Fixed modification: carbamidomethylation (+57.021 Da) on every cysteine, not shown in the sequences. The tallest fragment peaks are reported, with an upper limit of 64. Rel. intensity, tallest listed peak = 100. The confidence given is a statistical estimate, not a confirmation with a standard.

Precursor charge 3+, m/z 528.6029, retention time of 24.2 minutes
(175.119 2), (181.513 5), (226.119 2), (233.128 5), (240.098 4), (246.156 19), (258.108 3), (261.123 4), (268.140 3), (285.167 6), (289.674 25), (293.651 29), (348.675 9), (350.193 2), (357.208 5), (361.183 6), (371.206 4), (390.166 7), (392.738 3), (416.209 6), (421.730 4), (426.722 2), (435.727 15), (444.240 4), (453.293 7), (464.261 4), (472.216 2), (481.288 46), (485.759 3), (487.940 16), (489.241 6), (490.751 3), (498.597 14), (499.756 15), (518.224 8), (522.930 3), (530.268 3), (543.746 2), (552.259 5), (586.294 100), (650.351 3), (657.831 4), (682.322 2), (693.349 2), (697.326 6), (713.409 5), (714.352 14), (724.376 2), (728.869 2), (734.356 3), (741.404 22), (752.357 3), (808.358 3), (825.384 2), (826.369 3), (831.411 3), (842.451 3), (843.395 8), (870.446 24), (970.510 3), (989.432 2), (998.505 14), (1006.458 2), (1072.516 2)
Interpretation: QRPVPYEQPQDAR (0.99)
Error: +1.1 ppm
Cleavages seen: 10 of 12
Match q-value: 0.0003
Source protein: BAT2 N-terminal domain-containing protein (CHLRE_01g013600v5, A0A2K3E5P4)
Residues: 177-189
Protein's organism: Chlamydomonas reinhardtii
Observed mass: 1582.787 Da
Order not shown by the fragments: Q1-R2, P3-V4
Fragment annotation: y1 +R 175.119, y2 +A 246.156, y3 +D 361.183, y4 +Q 489.241, y5 +P 586.294, y5 2+ 293.651, y6 +Q 714.352, y7 +E 843.395, y8 +Y 1006.458, y9 2+ +P 552.259, b2 +QR 285.167, b4 +PV 481.288, b5 2+ +P 289.674, b6 +Y 741.404, b6 2+ 371.206, b7 +E 870.446, b7 2+ 435.727, b8 +Q 998.505, b8 2+ 499.756, y4-NH3 472.216, y6-NH3 697.326, y6-H2O 2+ 348.675, y7-H2O 825.384, y7-NH3 826.369, y8-NH3 989.432, y9-NH3 2+ 543.746, b2-NH3 268.140, b4-NH3 464.261, b6-NH3 724.376, b7-H2O 2+ 426.722, b8-H2O 2+ 490.751, a4 453.293, a6 713.409, a7 842.451, a8 970.510, p-NH3 3+ 522.930, int QP 226.119, int PY-CO 233.128, int EQ-H2O 240.098, int EQ 258.108, int PY 261.123, int PYE 390.166, int PYEQ 518.224

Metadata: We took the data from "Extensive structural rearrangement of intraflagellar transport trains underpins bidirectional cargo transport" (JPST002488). Material from Chlamydomonas reinhardtii was analysed. Conditions of this sample: strain: CC-4422 (dhc1b-3, mt+); genotype: dhc1b-3 temperature-sensitive dynein-2 heavy chain mutant; material: cilia; treatment: 34 °C for 10 hours, in situ DSSO cross-linking; medium: Tris-acetate-phosphate (TAP); extract: DSSO cross-linked peptides, size exclusion chromatography fraction; fraction: SEC B12. Proteins were proteolysed with trypsin. The spectra were recorded on Orbitrap Eclipse.